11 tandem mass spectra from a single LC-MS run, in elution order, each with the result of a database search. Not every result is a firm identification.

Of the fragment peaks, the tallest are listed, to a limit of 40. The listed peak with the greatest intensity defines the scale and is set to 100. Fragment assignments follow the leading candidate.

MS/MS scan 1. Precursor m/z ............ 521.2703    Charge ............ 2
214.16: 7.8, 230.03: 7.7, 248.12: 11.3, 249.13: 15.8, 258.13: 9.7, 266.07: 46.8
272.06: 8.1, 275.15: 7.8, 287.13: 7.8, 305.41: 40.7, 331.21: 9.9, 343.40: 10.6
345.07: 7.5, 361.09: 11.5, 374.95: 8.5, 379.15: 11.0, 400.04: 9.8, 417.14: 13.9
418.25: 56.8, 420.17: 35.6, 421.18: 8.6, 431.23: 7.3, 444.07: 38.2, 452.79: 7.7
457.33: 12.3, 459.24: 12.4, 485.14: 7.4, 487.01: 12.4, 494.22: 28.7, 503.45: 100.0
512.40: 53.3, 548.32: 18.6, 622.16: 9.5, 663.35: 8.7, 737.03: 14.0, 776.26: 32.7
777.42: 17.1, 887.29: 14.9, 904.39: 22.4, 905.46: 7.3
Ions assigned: y_2 (248.12), y_4 (420.17), y_5 (548.32), y_5(2+) (275.15), y_6 (663.35), y_7 (776.26), y_8 (904.39), y_8(2+) (452.79), b_2 (266.07), b_3 (379.15), b_4 (494.22), b_5 (622.16), y_2-H2O (230.03), y_3-H2O (287.13), b_2-NH3 (249.13), b_3-H2O (361.09), p-H2O(2+) (512.40), y_4 13C (421.18), y_7 13C (777.42), y_8 13C (905.46)
Top candidate: HQLDKN(+0.98)GTK, probability 99%
Precursor mass error: +0.9 ppm | Bonds covered: 6 of 8 | Source protein: Petrobactin-binding protein YclQ (yclQ, P94421)

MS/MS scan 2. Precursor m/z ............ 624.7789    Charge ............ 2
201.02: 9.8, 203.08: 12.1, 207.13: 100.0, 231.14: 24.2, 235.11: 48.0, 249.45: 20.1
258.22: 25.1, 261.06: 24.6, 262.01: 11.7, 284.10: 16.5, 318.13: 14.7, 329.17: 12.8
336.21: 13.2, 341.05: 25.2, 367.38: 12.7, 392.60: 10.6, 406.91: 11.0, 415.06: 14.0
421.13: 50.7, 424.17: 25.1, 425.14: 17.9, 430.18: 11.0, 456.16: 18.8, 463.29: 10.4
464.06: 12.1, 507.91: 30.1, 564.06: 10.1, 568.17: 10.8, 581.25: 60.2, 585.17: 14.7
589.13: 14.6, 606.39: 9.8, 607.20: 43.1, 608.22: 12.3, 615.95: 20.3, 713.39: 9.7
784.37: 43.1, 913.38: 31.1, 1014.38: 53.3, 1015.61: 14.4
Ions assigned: y_2 (284.10), y_3 (341.05), y_4 (456.16), y_5 (585.17), y_6 (713.39), y_7 (784.37), y_7(2+) (392.60), y_8 (913.38), y_9 (1014.38), y_9(2+) (507.91), y_10(2+) (581.25), b_2 (235.11), b_3 (336.21), y_5-NH3 (568.17), b_3-H2O (318.13), a_2 (207.13), p-H2O(2+) (615.95)
Top candidate: SFTQ(+0.98)AQEDGHK, probability 99%
Precursor mass error: +1.1 ppm | Bonds covered: 9 of 10 | Source protein: Ketol-acid reductoisomerase (NADP(+)) (ilvC, P37253)

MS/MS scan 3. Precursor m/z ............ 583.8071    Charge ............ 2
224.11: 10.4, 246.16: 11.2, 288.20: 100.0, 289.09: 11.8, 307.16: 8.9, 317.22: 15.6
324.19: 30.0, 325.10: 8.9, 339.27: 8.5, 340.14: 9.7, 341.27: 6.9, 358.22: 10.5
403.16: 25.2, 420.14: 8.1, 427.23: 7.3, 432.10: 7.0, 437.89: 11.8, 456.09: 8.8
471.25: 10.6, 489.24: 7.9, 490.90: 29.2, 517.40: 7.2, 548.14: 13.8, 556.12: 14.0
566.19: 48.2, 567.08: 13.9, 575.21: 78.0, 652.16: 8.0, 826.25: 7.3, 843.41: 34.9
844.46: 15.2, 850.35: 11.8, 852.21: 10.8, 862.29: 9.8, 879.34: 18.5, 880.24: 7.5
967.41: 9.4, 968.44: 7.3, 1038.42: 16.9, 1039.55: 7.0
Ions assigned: y_2 (288.20), y_3 (403.16), y_6 (843.41), y_7(2+) (490.90), b_2 (324.19), b_4 (566.19), b_6 (879.34), y_6-NH3 (826.25), b_3-H2O (420.14), b_4-H2O (548.14), b_6-NH3 (862.29), p-H2O(2+) (575.21), b_4 13C (567.08), y_6 13C (844.46), b_6 13C (880.24)
Top candidate: WHNQK(+70.04)DIR, probability 90%
Precursor mass error: +0.3 ppm | Bonds covered: 5 of 7 | Source protein: (R,R)-butanediol dehydrogenase (bdhA, O34788)

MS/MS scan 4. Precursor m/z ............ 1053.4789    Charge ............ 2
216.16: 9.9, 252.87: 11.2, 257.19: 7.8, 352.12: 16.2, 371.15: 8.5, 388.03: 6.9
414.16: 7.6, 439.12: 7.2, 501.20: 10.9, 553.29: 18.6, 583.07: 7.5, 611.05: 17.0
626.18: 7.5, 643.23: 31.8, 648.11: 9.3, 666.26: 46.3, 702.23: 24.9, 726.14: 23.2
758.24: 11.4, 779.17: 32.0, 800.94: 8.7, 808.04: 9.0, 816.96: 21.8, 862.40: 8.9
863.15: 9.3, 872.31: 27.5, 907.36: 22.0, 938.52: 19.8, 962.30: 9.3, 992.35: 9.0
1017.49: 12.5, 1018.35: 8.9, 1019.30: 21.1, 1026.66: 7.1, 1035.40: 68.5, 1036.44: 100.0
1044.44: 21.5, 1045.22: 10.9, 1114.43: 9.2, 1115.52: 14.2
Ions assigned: y_5 (643.23), y_6 (758.24), y_7 (872.31), y_9 (1114.43), y_13(2+) (816.96), b_5 (611.05), b_6 (726.14), b_7 (863.15), b_8 (992.35), y_2-NH3 (257.19), y_5-NH3 (626.18), a_5 (583.07), p-H2O(2+) (1044.44)
Top candidate: SQEEHN(+0.98)HEELNDQLQVR, probability 95%
Precursor mass error: +1.1 ppm | Bonds covered: 8 of 16 | Source protein: Lysine--tRNA ligase (lysS, P37477)

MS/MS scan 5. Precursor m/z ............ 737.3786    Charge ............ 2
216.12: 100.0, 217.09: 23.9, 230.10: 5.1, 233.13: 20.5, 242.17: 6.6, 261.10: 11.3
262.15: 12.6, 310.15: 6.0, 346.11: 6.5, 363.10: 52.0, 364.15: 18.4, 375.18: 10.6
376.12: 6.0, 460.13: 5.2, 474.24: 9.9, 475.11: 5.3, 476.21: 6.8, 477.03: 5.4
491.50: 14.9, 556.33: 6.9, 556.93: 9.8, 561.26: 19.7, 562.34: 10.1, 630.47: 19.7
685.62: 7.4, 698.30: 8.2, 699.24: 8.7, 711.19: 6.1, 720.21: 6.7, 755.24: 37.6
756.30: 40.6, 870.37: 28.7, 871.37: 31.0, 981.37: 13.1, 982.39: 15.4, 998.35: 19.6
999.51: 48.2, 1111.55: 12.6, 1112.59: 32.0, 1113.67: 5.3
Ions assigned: y_2 (262.15), y_3 (375.18), y_4 (474.24), y_5 (561.26), y_6 (698.30), y_7 (755.24), y_8 (870.37), y_9 (998.35), y_10 (1111.55), y_10(2+) (556.33), b_2 (216.12), b_3 (363.10), b_4 (476.21), y_9-NH3 (981.37), b_3-NH3 (346.11), b_9-H2O (982.39), b_3 13C (364.15)
Top candidate: SQFLQN(+0.98)GHSVLSR, probability 90%
Precursor mass error: +3.7 ppm | Bonds covered: 10 of 12 | Source protein: Leucine dehydrogenase (yqiT, P54531)

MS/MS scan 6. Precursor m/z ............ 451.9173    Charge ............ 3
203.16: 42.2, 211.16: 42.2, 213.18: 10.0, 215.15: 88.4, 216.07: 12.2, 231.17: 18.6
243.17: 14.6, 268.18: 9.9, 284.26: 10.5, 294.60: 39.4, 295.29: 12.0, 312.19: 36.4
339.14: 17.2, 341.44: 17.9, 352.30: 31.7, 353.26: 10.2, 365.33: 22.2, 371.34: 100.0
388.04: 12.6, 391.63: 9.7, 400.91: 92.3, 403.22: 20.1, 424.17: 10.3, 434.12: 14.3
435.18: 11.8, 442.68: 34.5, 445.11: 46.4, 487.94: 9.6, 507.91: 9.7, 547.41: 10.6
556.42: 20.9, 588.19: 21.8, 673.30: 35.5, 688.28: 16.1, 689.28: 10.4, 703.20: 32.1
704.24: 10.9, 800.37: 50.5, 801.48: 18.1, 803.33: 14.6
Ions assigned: y_3 (403.22), y_5 (588.19), y_5(2+) (294.60), y_6 (703.20), y_6(2+) (352.30), y_7 (800.37), y_7(2+) (400.91), y_9(2+) (507.91), y_9(3+) (339.14), y_10(2+) (556.42), y_10(3+) (371.34), b_2 (243.17), y_10-H2O(2+) (547.41), a_2 (215.15), a_3 (312.19), y_6 13C (704.24), y_7 13C (801.48)
Top candidate: ELPLTPN(+0.98)GKLDR, probability 98%
Precursor mass error: +0.1 ppm | Bonds covered: 6 of 11 | Source protein: Dimodular nonribosomal peptide synthase (dhbF, P45745)

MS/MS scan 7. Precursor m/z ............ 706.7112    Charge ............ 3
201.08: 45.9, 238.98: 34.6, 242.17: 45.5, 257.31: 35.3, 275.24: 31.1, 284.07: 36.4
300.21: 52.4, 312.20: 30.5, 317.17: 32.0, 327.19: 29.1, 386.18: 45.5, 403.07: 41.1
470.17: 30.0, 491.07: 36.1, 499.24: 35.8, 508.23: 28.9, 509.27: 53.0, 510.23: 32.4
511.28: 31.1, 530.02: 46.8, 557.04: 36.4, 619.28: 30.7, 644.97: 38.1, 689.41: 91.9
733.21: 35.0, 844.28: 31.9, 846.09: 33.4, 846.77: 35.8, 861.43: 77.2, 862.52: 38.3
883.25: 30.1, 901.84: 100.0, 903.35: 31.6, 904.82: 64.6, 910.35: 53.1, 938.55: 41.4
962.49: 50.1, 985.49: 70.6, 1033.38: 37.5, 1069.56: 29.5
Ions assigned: y_2 (275.24), y_5 (619.28), y_8 (861.43), y_9 (962.49), y_10 (1033.38), y_15(2+) (846.09), y_16(2+) (910.35), y_17(3+) (644.97), b_3 (300.21), b_5 (499.24), b_8 (938.55), y_10-H2O(2+) (508.23), y_8 13C (862.52)
Top candidate: ADIQALK(+70.04)QFATGANSEQKK, probability 50%; alternatively something unlisted, probability 50%

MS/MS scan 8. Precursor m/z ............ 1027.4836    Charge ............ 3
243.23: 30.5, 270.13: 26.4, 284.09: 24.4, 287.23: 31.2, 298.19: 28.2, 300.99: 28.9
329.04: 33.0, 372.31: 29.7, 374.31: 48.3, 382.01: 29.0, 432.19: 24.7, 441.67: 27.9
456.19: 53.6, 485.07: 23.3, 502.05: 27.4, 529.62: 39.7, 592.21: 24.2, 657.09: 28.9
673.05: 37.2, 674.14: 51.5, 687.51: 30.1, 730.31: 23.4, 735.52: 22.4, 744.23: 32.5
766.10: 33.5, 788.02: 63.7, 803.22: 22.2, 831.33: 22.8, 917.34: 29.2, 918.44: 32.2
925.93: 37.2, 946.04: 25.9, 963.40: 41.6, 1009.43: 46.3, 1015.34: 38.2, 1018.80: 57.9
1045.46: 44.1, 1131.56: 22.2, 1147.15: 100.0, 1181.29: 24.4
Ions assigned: y_4 (502.05), y_6 (674.14), y_7 (803.22), y_8 (917.34), y_10 (1045.46), y_17(2+) (918.44), y_21(2+) (1147.15), b_5 (673.05), b_6 (788.02), b_11(2+) (687.51), b_12(2+) (744.23), b_15(2+) (925.93), b_17(2+) (1018.80), y_4-NH3 (485.07), y_6-NH3 (657.09), b_17-H2O(2+) (1009.43), y_5(2+) or a_2 (287.23)
Top candidate: KWNEDN(+0.98)GRPFEIAYEGQGANETANQLK, probability 85%; alternatively something unlisted, probability 15%
Precursor mass error: +0.6 ppm | Bonds covered: 11 of 26 | Source protein: L-cystine-binding protein TcyK (tcyK, O34852)

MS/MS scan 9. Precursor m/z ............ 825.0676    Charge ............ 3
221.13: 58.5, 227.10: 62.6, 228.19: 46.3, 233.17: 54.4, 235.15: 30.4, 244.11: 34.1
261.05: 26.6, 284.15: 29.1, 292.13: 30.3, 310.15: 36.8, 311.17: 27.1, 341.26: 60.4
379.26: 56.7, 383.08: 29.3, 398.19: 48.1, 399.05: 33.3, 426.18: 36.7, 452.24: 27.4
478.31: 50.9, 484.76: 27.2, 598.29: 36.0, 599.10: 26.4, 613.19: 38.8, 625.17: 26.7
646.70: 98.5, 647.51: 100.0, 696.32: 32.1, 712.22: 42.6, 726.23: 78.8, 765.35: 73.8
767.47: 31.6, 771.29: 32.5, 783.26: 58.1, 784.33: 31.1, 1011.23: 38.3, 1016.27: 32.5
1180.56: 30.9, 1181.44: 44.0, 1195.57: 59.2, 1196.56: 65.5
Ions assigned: y_6 (765.35), y_10 (1195.57), y_10(2+) (598.29), y_11(2+) (646.70), b_4 (379.26), b_5 (478.31), b_6 (625.17), b_7 (696.32), b_11 (1180.56), y_6(2+) or b_8-H2O(2+) (383.08)
Top candidate: HGAIVFASPWNPPSDMVETFNR as its M+1 isotope, probability 90%
Bonds covered: 7 of 21 | Source protein: Glucuronoxylanase XynC (xynC, Q45070)

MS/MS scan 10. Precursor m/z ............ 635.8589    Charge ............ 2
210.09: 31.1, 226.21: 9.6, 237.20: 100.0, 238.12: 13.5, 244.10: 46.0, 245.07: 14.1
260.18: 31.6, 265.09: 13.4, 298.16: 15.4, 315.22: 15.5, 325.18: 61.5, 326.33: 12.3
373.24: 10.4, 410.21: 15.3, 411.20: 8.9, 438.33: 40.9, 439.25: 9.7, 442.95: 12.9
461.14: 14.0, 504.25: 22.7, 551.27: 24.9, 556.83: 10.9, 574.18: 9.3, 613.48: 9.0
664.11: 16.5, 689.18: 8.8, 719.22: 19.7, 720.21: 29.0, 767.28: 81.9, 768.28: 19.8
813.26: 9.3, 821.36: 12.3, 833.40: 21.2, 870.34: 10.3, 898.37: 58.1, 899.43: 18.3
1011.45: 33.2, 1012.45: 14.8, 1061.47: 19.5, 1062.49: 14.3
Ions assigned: y_2 (260.18), y_3 (373.24), y_4 (504.25), y_6 (720.21), y_7 (833.40), b_3 (325.18), b_4 (438.33), b_5 (551.27), b_7 (767.28), b_8 (898.37), b_9 (1011.45), b_2-H2O (210.09), a_4 (410.21), a_8 (870.34), b_4 13C (439.25), b_7 13C (768.28), b_8 13C (899.43), b_9 13C (1012.45)
Top candidate: QVD(-18.01)IITDMLIK, probability 65%; alternatively something unlisted, probability 35%

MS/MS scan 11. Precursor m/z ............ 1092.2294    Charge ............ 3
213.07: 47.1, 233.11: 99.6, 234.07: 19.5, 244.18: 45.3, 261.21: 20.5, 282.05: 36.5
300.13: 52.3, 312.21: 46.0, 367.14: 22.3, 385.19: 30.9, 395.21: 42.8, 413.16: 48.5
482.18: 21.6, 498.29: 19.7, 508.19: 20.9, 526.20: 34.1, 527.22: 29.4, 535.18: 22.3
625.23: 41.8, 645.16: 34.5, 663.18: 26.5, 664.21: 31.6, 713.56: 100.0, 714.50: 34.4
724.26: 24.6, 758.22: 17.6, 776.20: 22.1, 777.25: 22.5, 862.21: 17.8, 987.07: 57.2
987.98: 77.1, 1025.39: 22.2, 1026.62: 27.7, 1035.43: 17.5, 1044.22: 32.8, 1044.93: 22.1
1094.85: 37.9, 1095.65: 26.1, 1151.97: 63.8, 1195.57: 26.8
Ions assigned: y_2 (244.18), y_5 (535.18), y_6 (664.21), y_7 (862.21), y_8 (1025.39), y_10 (1195.57), y_17(2+) (987.07), y_18(2+) (1044.22), y_19(2+) (1094.85), b_6 (663.18), b_7 (776.20), b_2-H2O (233.11), b_6-H2O (645.16), b_7-H2O (758.22), y_18-NH3(2+) or y_18-H2O(2+) (1035.43)
Top candidate: YSPDSIIVVLTNPVDAMTYAVYK(+70.04)ESGFPK, probability 35%; alternatively something unlisted, probability 65%

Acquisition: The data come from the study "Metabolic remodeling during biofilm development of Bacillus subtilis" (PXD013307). The sample was taken from Bacillus subtilis subsp. subtilis NCIB 3610 = ATCC 6051 = DSM 10. Conditions of this sample: strain: NCIB 3610; material: pellicle biofilm cells; time: 28 h. Protease for the digest: trypsin. Fragmented by HCD. Low-resolution MS/MS; allow 0.5 m/z on fragment masses.